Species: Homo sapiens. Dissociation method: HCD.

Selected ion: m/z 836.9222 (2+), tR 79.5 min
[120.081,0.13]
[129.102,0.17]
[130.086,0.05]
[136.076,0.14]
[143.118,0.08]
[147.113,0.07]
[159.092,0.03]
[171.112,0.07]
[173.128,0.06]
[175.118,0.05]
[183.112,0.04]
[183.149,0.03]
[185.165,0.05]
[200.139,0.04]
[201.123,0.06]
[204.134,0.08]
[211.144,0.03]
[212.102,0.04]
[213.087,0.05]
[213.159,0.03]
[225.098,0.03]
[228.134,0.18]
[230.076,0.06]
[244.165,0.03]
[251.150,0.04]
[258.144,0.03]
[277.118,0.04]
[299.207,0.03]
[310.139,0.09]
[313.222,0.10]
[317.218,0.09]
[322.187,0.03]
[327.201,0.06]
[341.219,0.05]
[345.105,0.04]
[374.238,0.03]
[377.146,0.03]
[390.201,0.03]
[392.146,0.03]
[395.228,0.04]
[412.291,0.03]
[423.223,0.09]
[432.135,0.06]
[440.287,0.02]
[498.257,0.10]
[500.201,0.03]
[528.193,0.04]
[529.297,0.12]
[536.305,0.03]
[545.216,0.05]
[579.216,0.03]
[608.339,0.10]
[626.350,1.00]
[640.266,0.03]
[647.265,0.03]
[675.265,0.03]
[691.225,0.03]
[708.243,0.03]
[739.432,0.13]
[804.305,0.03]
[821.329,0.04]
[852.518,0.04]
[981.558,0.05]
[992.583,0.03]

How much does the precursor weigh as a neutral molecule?
Result 1671.830 Da; calc: (m/z − 1.00728) × 2.

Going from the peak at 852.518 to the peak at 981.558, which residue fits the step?
That is a gap of 129.040, so it matches glutamate (E) (residue mass 129.043).

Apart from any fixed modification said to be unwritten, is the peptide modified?
No, nothing to report.

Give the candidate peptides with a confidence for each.
1) LSDNDFEILPPDIGK	0.99

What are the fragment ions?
{"120.08": "immonium F", "129.10": "y1-H2O", "130.09": "y1-NH3", "143.12": "internal IG-CO", "147.11": "y1", "171.11": "internal IG", "173.13": "a2", "183.11": "b2-H2O", "183.15": "internal LP-CO", "201.12": "b2", "204.13": "y2", "211.14": "internal LP", "213.09": "internal PD", "230.08": "internal DN", "277.12": "internal FE", "299.21": "y3-H2O", "310.14": "internal PPD", "317.22": "y3", "345.11": "internal DND", "377.15": "internal NDF", "390.20": "internal FEI", "392.15": "internal DFE", "423.22": "internal LPPD", "432.14": "internal SDND", "528.19": "b5-NH3", "529.30": "y5", "545.22": "b5", "608.34": "y6-H2O", "626.35": "y6", "675.27": "b6-NH3", "739.43": "y7", "804.31": "b7-NH3", "821.33": "b7", "852.52": "y8", "981.56": "y9"}

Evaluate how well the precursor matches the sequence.
The theoretical m/z is 836.9251, which gives an error of -3.4 ppm.